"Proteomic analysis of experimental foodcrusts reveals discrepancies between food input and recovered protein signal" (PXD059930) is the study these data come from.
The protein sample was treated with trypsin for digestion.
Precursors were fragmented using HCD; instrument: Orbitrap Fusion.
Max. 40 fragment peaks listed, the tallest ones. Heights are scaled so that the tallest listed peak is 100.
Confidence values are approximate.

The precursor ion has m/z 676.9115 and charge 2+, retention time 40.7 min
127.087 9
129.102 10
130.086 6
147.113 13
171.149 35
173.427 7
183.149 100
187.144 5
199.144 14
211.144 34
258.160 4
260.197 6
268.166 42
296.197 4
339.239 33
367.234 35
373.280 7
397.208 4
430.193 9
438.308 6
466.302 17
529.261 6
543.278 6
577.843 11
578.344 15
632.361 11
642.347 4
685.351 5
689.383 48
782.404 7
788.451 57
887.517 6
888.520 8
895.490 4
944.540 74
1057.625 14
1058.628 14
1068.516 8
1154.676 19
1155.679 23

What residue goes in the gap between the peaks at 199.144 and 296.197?
Between the peaks lies a gap of 97.053, matching proline (P), for which the residue mass is 97.053.

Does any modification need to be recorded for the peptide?
Modifications to report: none.

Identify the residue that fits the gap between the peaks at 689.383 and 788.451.
The peaks are 99.068 apart, matching valine (V) with residue mass 99.068.

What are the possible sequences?
VVPIGVVGGSDLIK
ID confidence: 99%

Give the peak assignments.
* 147.113 = y(1)+
* 260.197 = y(2)+
* 373.280 = y(3)+
* 632.361 = y(6)+
* 689.383 = y(7)+
* 788.451 = y(8)+
* 887.517 = y(9)+
* 944.540 = y(10)+
* 1057.625 = y(11)+
* 1154.676 = y(12)+
* 577.843 = y(12)++
* 199.144 = b(2)+
* 296.197 = b(3)+
* 466.302 = b(5)+
* 129.102 = y(1)-H2O+
* 130.086 = y(1)-NH3+
* 171.149 = a(2)+
* 438.308 = a(5)+
* 183.149 = int. PI-CO
* 211.144 = int. PI
* 268.166 = int. PIG
* 367.234 = int. VPIG
* 578.344 = y(12)++ isotope
* 1058.628 = y(11)+ isotope
* 1155.679 = y(12)+ isotope

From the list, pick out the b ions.
b2, b3 and b5.

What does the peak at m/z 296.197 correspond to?
m/z: 296.197 | Ion: b(3)+ | Description: the first 3 residues (VVP), charge 1+